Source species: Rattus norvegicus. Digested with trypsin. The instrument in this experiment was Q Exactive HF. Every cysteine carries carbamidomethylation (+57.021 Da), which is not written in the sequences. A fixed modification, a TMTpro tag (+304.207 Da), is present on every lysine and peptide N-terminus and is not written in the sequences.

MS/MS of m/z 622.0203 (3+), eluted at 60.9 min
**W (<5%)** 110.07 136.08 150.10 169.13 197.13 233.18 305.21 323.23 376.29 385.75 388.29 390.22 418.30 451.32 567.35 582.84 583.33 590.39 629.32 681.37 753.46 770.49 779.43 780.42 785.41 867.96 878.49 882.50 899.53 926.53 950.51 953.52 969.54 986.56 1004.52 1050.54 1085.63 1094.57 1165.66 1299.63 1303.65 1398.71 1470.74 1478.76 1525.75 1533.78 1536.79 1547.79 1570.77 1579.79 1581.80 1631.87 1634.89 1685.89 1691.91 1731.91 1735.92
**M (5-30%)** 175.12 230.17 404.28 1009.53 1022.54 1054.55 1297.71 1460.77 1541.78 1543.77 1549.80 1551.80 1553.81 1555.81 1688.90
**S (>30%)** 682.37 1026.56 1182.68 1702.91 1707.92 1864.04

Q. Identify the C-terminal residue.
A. Arginine, R.

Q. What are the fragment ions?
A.
immonium Y: 136.08
y(1): 175.12
tag ion: 305.21
a(1): 376.29
y(3)^2+: 385.75
b(1): 404.28
b(2): 567.35
y(7)-H2O^2+: 582.84
y(7)-NH3^2+: 583.33
y(2)-NH3: 590.39
b(3): 682.37
y(3)-NH3: 753.46
y(3): 770.49
b(4): 779.43
b(5): 878.49
y(4)-NH3: 882.50
y(4): 899.53
y(5)-NH3: 969.54
y(5): 986.56
y(6): 1085.63
b(7): 1094.57
y(7)-NH3: 1165.66
y(7): 1182.68
y(8): 1297.71
y(9): 1460.77
precursor: 1864.04

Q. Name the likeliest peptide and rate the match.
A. VYDPVSEYKR
Estimated confidence: 0.99